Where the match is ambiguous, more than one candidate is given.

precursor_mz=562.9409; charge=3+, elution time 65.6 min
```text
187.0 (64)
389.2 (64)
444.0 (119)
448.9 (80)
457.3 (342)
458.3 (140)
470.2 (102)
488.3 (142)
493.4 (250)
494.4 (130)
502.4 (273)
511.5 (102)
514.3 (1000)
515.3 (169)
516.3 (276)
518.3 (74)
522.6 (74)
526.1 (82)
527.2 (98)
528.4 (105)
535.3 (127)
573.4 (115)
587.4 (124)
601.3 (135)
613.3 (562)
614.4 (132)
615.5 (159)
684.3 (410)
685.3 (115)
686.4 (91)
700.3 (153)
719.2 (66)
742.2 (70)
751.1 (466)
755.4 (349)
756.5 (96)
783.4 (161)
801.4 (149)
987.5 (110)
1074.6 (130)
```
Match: DASDVLVTMAAVGYM[+15.9949]K - 99%
Mods: oxidation on M15
Chemical formula: C72H119N17O25S2
Theoretical neutral mass: 1685.8004 Da
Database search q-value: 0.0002
Source protein: Glycosomal membrane protein (TCDM_14211, V5BEE7)
Species: Trypanosoma cruzi
Stretches of unproven order: D1-A2, S3-D4, Y14-K16
Annotated peaks:
```text
187.0 (64) b2
389.2 (64) b4
444.0 (119) y8++
448.9 (80) n/a
457.3 (342) y3
458.3 (140) y3 13C
470.2 (102) b5-H2O
488.3 (142) b5
493.4 (250) b10-H2O++
494.4 (130) n/a
502.4 (273) b10++
511.5 (102) n/a
514.3 (1000) y4
515.3 (169) y4 13C
516.3 (276) n/a
518.3 (74) n/a
522.6 (74) n/a
526.1 (82) n/a
527.2 (98) n/a
528.4 (105) n/a
535.3 (127) n/a
573.4 (115) n/a
587.4 (124) b12++
601.3 (135) b6
613.3 (562) y5
614.4 (132) y5 13C
615.5 (159) n/a
684.3 (410) y6
685.3 (115) y6 13C
686.4 (91) n/a
700.3 (153) b7
719.2 (66) n/a
742.2 (70) y14-H2O++
751.1 (466) y14++
755.4 (349) y7
756.5 (96) y7 13C
783.4 (161) b8-H2O
801.4 (149) b8
987.5 (110) y9
1074.6 (130) b11
```

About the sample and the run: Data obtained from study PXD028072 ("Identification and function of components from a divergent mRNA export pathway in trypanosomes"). Sample source (organism): Trypanosoma cruzi Dm28c. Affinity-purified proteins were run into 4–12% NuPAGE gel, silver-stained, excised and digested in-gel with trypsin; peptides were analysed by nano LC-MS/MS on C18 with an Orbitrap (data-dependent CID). Experimental condition: strain: Dm28c; genotype: wild type. Proteolysis was carried out with trypsin. The experiment used LTQ Orbitrap XL ETD as its mass spectrometer. Low-resolution MS/MS; allow 0.5 m/z on fragment masses.